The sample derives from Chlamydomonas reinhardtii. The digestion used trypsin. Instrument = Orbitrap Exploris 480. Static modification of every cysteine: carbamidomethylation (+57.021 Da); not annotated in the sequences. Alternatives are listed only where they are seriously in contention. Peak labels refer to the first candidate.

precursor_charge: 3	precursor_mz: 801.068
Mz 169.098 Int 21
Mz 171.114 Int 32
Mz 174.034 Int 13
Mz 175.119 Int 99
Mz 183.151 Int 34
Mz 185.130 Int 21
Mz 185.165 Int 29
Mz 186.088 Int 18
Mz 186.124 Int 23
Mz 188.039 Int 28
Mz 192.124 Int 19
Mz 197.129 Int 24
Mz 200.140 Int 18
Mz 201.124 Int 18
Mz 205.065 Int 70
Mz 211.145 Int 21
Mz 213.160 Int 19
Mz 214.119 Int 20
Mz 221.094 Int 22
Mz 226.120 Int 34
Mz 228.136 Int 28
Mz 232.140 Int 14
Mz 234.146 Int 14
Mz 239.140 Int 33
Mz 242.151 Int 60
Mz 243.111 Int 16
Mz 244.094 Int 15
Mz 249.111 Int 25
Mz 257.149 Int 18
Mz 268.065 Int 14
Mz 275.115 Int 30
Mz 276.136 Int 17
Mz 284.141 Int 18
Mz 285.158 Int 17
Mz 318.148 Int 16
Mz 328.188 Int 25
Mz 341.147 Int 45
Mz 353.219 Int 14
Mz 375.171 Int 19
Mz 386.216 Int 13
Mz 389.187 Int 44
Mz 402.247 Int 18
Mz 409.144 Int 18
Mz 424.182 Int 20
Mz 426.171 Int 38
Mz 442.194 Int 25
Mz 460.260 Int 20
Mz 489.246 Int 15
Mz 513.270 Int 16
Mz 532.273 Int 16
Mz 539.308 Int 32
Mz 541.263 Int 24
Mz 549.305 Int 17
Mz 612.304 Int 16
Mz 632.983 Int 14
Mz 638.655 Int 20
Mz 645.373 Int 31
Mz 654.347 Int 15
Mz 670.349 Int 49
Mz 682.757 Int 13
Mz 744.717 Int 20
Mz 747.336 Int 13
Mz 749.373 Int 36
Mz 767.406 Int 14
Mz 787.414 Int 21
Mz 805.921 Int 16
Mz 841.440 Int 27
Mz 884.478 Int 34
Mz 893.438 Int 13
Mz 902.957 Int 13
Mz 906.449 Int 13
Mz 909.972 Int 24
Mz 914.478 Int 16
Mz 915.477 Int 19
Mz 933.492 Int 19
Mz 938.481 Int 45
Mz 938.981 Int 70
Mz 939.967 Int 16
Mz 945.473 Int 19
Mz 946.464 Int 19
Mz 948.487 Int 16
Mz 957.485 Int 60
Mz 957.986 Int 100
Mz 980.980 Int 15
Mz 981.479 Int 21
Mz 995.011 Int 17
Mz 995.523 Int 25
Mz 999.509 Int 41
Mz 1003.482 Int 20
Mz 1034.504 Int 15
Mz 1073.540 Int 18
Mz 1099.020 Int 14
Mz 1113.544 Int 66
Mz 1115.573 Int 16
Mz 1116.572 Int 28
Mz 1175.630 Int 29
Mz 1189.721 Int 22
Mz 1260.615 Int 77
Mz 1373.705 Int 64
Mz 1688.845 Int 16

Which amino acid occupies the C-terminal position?
Arginine (R)

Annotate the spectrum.
175.119 is y(1) | 402.247 is y(3) | 539.308 is y(4) | 670.349 is y(5) | 884.478 is y(7) | 999.509 is y(8) | 1113.544 is y(9) | 1260.615 is y(10) | 1373.705 is y(11) | 787.414 is y(13)^2 | 1688.845 is y(14) | 957.485 is y(16)^2 | 185.130 is b(2) | 242.151 is b(3) | 389.187 is b(4) | 948.487 is y(16)-H2O^2 | 318.148 is internal IGM(ox) | 341.147 is internal PQD | 442.194 is internal PQDT | 541.263 is internal PQDTV | 654.347 is internal PQDTVL | 957.986 is y(16)^2 iso1

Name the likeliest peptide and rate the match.
1. AIGM(ox)VPQDTVLFNDTIMHNIR	0.90